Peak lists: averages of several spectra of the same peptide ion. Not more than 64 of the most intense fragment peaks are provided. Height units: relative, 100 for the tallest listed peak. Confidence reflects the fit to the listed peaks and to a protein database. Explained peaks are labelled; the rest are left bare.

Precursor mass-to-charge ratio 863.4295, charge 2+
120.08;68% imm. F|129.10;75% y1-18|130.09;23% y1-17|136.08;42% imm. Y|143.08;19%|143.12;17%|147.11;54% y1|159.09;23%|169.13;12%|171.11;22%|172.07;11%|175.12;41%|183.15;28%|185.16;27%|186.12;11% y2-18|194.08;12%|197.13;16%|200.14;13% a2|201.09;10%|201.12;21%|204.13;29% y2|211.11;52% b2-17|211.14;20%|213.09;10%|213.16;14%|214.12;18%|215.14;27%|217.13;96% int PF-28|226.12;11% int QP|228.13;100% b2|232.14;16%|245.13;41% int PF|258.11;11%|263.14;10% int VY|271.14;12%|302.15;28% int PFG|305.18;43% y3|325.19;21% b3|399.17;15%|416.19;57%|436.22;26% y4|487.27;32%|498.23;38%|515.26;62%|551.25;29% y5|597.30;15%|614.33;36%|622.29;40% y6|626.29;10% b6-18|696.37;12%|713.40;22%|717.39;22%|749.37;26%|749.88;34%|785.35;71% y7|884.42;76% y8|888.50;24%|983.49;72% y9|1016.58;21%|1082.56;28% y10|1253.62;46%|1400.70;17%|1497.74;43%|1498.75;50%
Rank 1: VQPFGN(deam)VVVYADMTGK (near certain, 99%)
PTMs: deamidation on N6; Formula: C78H120N18O24S; Intensity explained: 53%; Source protein: Protein UshA (ushA, P07024); Residues: 426-441; Species: Escherichia coli

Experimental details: Species of origin: Escherichia coli. The fragmentation method was HCD.